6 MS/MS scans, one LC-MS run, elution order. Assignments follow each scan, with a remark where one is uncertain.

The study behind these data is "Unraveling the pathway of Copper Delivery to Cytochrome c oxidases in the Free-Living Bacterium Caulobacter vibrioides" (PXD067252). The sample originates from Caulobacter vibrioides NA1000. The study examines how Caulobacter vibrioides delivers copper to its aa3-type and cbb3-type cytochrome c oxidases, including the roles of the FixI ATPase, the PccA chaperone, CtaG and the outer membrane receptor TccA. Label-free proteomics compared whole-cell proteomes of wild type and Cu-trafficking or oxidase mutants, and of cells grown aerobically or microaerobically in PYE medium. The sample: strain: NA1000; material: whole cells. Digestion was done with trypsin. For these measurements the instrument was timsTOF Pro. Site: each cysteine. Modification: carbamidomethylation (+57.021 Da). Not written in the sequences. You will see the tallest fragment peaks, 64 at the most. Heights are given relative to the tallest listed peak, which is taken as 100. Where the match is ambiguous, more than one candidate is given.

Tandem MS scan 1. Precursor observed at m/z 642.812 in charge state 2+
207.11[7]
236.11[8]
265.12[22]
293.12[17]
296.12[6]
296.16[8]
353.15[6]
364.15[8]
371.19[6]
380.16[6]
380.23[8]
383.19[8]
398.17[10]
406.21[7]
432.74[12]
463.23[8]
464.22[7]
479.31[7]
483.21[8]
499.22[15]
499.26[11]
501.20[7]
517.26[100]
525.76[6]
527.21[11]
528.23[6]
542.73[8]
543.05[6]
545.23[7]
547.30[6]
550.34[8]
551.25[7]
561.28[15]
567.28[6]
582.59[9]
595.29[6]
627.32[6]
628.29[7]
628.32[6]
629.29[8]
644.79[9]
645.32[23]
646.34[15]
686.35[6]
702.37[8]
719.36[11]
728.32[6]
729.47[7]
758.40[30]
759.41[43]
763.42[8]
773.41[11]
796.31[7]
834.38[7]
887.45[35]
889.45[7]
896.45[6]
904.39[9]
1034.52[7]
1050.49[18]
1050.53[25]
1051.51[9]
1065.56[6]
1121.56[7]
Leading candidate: YAYEIQPDGTK
P(correct): 99%
Matched intensity: 46%
Source protein: Replicative DNA helicase (CCNA_01737, A0A0H3C7A8)
Stretches of unproven order: P7-K11
Marked peaks:
207.11 → a2
293.12 → internal YE
364.15 → internal AYE
371.19 → y7-NH3(2+)
380.16 → b3-H2O
398.17 → b3
499.22 → a4
499.26 → y5-H2O
517.26 → y5
525.76 → y9(2+)
527.21 → b4
561.28 → y10(2+)
627.32 → y6-H2O
628.29 → y6-NH3
645.32 → y6
758.40 → y7
887.45 → y8
1050.53 → y9
1121.56 → y10

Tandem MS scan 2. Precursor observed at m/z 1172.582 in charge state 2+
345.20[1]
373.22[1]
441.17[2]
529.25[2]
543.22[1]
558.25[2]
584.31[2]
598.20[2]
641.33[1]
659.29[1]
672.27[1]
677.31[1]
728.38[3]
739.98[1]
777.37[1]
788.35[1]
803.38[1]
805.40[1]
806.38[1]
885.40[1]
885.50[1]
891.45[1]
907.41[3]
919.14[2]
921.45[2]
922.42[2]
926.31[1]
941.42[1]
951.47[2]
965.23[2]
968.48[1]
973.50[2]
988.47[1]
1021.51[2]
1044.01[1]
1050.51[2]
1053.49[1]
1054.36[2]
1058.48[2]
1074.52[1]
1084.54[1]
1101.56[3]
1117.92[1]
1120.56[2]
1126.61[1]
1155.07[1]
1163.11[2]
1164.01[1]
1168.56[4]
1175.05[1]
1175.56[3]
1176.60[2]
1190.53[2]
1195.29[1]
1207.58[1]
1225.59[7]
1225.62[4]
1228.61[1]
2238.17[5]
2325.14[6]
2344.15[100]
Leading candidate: TVGGEGGTFTLVGPGQASSGPNPTR
P(correct): 90%
Matched intensity: 62%
Source protein: Phosphatidylserine decarboxylase (CCNA_02603, A0A0H3CA72)
Stretches of unproven order: T1-G3, G4-G7, L11-V12, P14-S19, P21-N22, P23-R25
Marked peaks:
373.22 → y3
558.25 → b7
584.31 → y5
641.33 → y6
659.29 → b8
788.35 → b9-H2O
806.38 → b9
907.41 → b10
1044.01 → y22(2+)
1053.49 → y11-H2O
1101.56 → b12-H2O
1168.56 → y12
1176.60 → b13
1207.58 → y13-H2O
1225.59 → y13
2344.15 → precursor

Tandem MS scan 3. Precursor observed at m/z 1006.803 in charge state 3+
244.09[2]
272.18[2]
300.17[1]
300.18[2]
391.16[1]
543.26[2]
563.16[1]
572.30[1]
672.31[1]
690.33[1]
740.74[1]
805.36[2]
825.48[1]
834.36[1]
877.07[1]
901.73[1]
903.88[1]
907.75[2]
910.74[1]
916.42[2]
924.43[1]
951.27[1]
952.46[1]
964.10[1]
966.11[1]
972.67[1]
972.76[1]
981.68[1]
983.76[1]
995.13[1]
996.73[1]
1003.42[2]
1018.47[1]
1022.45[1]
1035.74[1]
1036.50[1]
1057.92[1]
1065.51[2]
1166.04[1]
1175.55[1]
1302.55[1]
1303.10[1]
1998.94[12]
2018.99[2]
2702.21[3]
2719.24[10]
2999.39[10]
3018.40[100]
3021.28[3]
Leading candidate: LWNEFDSQPAGDFAHDDSDEAALALRK
P(correct): 60%
Marked peaks:
272.18 → a2
300.17 → b2
543.26 → b4
672.31 → b5-H2O
690.33 → b5
805.36 → b6
1003.42 → b8-NH3
1303.10 → y24(2+)
1998.94 → y19
2702.21 → y25-NH3
2719.24 → y25
3018.40 → precursor

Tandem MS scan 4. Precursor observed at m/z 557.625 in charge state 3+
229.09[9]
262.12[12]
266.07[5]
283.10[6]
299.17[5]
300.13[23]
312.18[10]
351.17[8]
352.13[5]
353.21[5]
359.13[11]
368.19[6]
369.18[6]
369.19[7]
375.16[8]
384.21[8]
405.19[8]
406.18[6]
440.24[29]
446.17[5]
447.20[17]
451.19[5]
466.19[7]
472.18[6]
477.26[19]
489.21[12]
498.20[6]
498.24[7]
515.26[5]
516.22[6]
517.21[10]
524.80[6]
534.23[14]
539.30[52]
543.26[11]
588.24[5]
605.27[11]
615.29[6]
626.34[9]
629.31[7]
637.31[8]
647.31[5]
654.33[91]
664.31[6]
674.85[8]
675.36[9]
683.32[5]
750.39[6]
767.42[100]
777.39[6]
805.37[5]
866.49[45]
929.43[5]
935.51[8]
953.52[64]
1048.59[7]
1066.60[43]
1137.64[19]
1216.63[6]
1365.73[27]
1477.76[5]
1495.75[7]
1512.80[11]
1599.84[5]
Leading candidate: ASFNNALSVLDVQHR
P(correct): 99%
Matched intensity: 76%
Source protein: N-acetyl-glucosamine/N-acetyl-chitin oligosaccharide outer membrane transporter nagA (nagA, A0A0H3C6W8)
Stretches of unproven order: H14-R15
Marked peaks:
229.09 → internal NN
299.17 → internal NAL
300.13 → internal NNA
312.18 → y2
384.21 → y6(2+)
440.24 → y3
447.20 → internal FNNA
477.26 → y8(2+)
516.22 → b5-H2O
517.21 → b5-NH3
524.80 → y9-H2O(2+)
534.23 → b5
539.30 → y4
588.24 → b6-NH3
605.27 → b6
626.34 → y11(2+)
637.31 → y5-NH3
654.33 → y5
674.85 → y12-NH3(2+)
750.39 → y6-NH3
767.42 → y6
866.49 → y7
935.51 → y8-H2O
953.52 → y8
1048.59 → y9-H2O
1066.60 → y9
1137.64 → y10
1365.73 → y12
1495.75 → y13-NH3
1512.80 → y13
1599.84 → y14

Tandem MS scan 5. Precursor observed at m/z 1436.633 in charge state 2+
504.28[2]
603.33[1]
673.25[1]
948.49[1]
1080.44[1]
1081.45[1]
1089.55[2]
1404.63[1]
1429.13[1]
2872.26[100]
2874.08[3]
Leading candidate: ISSSEEFEGNPMADM[+15.9949]AAAASQEVELSR
P(correct): 35%
Lower-ranked matches: ISSSEEFEGNPM[+15.9949]ADMAAAASQEVELSR 25%
Marked peaks for the first candidate:
504.28 → y4
1080.44 → b10
1081.45 → b10 M+1
1089.55 → y10
1404.63 → precursor-CH4SO(2+)
2872.26 → precursor

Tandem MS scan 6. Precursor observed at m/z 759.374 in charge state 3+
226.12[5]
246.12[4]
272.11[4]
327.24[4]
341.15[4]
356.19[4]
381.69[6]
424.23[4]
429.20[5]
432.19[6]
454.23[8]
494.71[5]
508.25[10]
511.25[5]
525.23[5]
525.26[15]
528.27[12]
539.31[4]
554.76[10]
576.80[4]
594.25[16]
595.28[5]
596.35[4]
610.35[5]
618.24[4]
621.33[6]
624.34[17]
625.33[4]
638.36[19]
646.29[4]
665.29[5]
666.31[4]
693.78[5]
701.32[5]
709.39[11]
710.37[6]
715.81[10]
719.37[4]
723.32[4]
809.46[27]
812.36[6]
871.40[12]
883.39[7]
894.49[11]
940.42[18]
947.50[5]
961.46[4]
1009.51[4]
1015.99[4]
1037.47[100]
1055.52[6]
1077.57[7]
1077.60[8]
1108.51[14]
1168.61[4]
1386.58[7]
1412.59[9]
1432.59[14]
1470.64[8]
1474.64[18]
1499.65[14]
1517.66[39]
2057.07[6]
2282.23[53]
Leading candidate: LAPENIAVSCIAPGAFASDMNK
P(correct): 99%
Matched intensity: 43%
Source protein: D-xylose 1-dehydrogenase (CCNA_01642, A0A0H3C8G0)
Stretches of unproven order: L1-N5, V8-C10, S18-K22
Marked peaks:
341.15 → internal PEN
432.19 → internal SCIA
454.23 → internal PENI
508.25 → b5-NH3
525.26 → b5
554.76 → y11(2+)
594.25 → y5
610.35 → a6
621.33 → b6-NH3
624.34 → internal PENIAV
638.36 → b6
665.29 → y6
709.39 → b7
812.36 → y7
883.39 → y8
940.42 → y9
1037.47 → y10
1055.52 → b10
1108.51 → y11
1168.61 → b11